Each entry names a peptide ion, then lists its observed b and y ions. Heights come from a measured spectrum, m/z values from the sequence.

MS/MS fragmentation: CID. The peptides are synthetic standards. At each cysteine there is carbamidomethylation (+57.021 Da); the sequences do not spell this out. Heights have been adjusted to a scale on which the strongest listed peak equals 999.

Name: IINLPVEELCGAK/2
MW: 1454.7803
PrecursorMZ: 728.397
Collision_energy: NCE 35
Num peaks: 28
218.150 1 y2
227.175 29 b2
275.171 8 y3
339.168 1 y6 2+
341.218 241 b3
403.689 1 y7 2+
435.202 24 y4
454.302 158 b4
501.750 62 y9 2+
548.286 18 y5
551.355 7 b5
558.292 16 y10 2+
615.313 79 y11 2+
650.424 18 b6
671.855 27 y12 2+
677.329 29 y6
779.466 13 b7
806.371 33 y7
905.440 21 y8
908.509 12 b8
1002.492 999 y9
1021.593 14 b9
1115.577 68 y10
1181.623 15 b10
1229.620 164 y11
1238.645 3 b11
1309.682 28 b12
1342.703 2 y12

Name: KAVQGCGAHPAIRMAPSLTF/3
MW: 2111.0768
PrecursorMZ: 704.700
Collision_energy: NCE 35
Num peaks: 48
200.139 2 b2
214.137 1 b4 2+
267.134 106 y2
299.208 13 b3
351.174 3 b7 2+
380.218 5 y3
427.266 5 b4
455.222 195 b9 2+
461.744 2 y8 2+
467.250 7 y4
484.288 6 b5
518.286 6 y9 2+
539.267 41 b11 2+
564.303 130 y5
595.809 22 b12 2+
602.331 87 y11 2+
635.340 264 y6
644.318 397 b6
670.861 22 y12 2+
673.859 44 b13 2+
701.340 1 b7
734.890 5 y14 2+
739.379 35 b14 2+
766.380 72 y7
772.377 84 b8
774.898 455 b15 2+
814.905 19 y15 2+
823.424 26 b16 2+
843.416 84 y16 2+
866.940 178 b17 2+
907.445 55 y17 2+
909.436 337 b9
922.482 18 y8
923.482 999 b18 2+
956.980 186 y18 2+
974.006 435 b19 2+
992.498 301 y19 2+
1006.489 1 b10
1035.566 19 y9
1077.526 2 b11
1106.603 16 y10
1190.610 3 b12
1203.655 150 y11
1340.714 6 y12
1346.711 1 b13
1411.751 1 y13
1468.773 1 y14
1628.804 1 y15

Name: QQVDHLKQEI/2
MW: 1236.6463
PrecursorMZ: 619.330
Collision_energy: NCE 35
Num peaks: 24
257.124 59 b2
261.145 82 y2
356.193 68 b3
361.185 32 b6 2+
384.224 95 y6 2+
389.203 239 y3
425.233 49 b7 2+
441.738 87 y7 2+
471.220 290 b4
489.262 153 b8 2+
491.272 54 y8 2+
517.298 385 y4
553.783 999 b9 2+
555.301 325 y9 2+
608.279 25 b5
630.382 162 y5
721.363 327 b6
767.441 289 y6
849.458 251 b7
882.468 235 y7
977.516 141 b8
981.536 159 y8
1106.559 6 b9
1109.595 22 y9

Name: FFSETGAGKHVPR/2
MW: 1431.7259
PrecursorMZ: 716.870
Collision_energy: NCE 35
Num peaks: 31
272.172 557 y2
295.144 108 b2
347.211 13 y6 2+
371.240 349 y3
382.176 79 b3
411.241 64 y8 2+
461.764 268 y9 2+
463.224 5 b9 2+
508.299 999 y4
511.219 35 b4
526.286 97 y10 2+
569.802 772 y11 2+
581.288 17 b11 2+
612.266 43 b5
629.814 10 b12 2+
636.394 184 y5
643.336 419 y12 2+
669.288 27 b6
693.415 634 y6
740.325 59 b7
764.453 232 y7
797.346 54 b8
821.474 797 y8
922.522 751 y9
925.441 159 b9
1051.564 163 y10
1062.500 21 b10
1138.596 461 y11
1161.569 848 b11
1258.621 49 b12
1285.665 6 y12

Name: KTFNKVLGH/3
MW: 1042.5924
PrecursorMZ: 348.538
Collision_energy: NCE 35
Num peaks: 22
156.077 309 y1
163.595 3 y3 2+
189.113 6 b3 2+
213.098 614 y2
213.129 614 y4 2+
230.150 22 b2
246.134 5 b4 2+
277.176 56 y5 2+
310.182 81 b5 2+
326.182 624 y3
334.198 63 y6 2+
359.716 99 b6 2+
377.218 22 b3
407.732 225 y7 2+
425.251 305 y4
444.769 39 b8 2+
458.256 999 y8 2+
491.261 38 b4
553.346 26 y5
619.356 106 b5
667.389 39 y6
814.457 1 y7